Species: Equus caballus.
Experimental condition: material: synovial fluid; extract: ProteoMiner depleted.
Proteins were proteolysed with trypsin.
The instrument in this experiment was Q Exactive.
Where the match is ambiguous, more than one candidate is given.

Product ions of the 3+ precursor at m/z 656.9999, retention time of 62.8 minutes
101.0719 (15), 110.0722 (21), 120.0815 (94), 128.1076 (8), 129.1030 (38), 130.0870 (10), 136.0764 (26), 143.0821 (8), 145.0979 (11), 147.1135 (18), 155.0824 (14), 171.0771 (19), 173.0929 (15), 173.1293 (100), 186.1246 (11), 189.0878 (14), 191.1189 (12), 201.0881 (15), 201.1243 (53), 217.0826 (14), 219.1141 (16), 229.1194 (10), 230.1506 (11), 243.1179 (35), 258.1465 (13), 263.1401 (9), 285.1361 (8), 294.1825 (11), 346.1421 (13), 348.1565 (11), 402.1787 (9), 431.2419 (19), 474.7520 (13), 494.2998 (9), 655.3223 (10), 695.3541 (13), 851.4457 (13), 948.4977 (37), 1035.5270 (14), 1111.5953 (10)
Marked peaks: y1 at 147.1135, y2 at 294.1825, y3 at 431.2419, y5 at 695.3541, y7 at 851.4457, y8 at 948.4977, y8^2 at 474.7520, y9 at 1035.5270, b2 at 217.0826, y1-18 at 129.1030, y1-17 at 130.0870, b3-18 at 346.1421, a2 at 189.0878, internal-PG at 155.0824, internal-AE-28 at 173.0929, internal-VT-28 at 173.1293, internal-FA-28 at 191.1189, internal-AE at 201.0881, internal-VT at 201.1243, internal-FA at 219.1141, internal-EV at 229.1194, internal-VTG at 258.1465, internal-HF at 285.1361, internal-FAE at 348.1565, internal-TYH at 402.1787, internal-PGVTYH at 655.3223, immonium H at 110.0722, immonium F at 120.0815, immonium Y at 136.0764
Leading candidate: N(+0.98)TFAEVTGLSPGVTYHFK, good
Elemental formula: C91H133N21O28
Calculated monoisotopic mass: 1967.9629 Da
Bond coverage: 8 of 17
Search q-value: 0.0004
Organism: Equus caballus
Measured neutral mass: 1967.978 Da
Order not shown by the fragments: N1-T2, F3-L9, G12-V13, T14-Y15